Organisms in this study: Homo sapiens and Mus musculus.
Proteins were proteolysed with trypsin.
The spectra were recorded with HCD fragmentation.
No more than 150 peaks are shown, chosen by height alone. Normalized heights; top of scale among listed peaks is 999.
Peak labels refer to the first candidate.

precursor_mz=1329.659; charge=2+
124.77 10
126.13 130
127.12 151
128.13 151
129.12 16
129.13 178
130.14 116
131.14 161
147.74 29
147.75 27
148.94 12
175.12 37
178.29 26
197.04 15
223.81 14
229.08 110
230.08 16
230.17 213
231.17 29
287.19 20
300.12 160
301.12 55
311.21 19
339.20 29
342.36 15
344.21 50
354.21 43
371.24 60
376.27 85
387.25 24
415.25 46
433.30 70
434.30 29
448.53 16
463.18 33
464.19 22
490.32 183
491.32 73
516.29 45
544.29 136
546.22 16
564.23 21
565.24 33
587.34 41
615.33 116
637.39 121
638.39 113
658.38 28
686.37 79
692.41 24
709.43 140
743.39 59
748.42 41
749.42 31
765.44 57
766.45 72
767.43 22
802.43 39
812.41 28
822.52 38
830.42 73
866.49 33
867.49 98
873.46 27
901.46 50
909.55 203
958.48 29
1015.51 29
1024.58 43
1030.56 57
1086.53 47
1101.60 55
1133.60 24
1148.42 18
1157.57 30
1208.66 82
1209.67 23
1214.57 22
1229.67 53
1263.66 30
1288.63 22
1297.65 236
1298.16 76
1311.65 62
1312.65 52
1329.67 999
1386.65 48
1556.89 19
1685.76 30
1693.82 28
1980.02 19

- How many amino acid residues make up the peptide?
  Its length is 27 residues.

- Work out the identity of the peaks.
  175.12 = y(1) +R | 371.24 = y(3) +PV | 709.43 = y(6) +PLQ | 822.52 = y(7) +I | 909.55 = y(8) +S | 1024.58 = y(9) +D | 287.19 = b(1) +[+229.1629]-G | 344.21 = b(2) +G | 415.25 = b(3) +A | 544.29 = b(4) +E | 615.33 = b(5) +A | 686.37 = b(6) +A | 743.39 = b(7) +G | 830.42 = b(8) +S | 901.46 = b(9) +A | 958.48 = b(10) +G | 1015.51 = b(11) +G | 1086.53 = b(12) +A | 1157.57 = b(13) +A | 1386.65 = b(16) +GGD | 354.21 = y(3)-NH3 | 692.41 = y(6)-NH3 | 1208.66 = y(11)-CH4SO | 812.41 = b(8)-H2O | 1685.76 = b(19)-CH4SO | 387.25 = a(3) | 516.29 = a(4) | 587.34 = a(5) | 802.43 = a(8) | 873.46 = a(9) | 1297.65 = prec-CH4SO 2+ | 339.20 = internal PLQ | 230.17 = intact tag | 126.13 = tag reporter | 127.12 = tag reporter | 128.13 = tag reporter | 129.13 = tag reporter | 130.14 = tag reporter | 131.14 = tag reporter | 231.17 = intact tag iso1 | 1209.67 = y(11)-CH4SO iso1 | 1298.16 = prec-CH4SO 2+ iso1

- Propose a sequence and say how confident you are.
  [+229.1629]-GGAEAAGSAGGAAGGDM[+15.9949]TDSIPLQPVR
Probability correct: 90%

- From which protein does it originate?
  Phospholipid-transporting ATPase (Atp9a, Q6DI68, Mus musculus), residues 44 to 70.

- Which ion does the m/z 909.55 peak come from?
  At m/z 909.55 the ion is y(8), which denotes the last 8 residues (SIPLQPVR), charge 1+.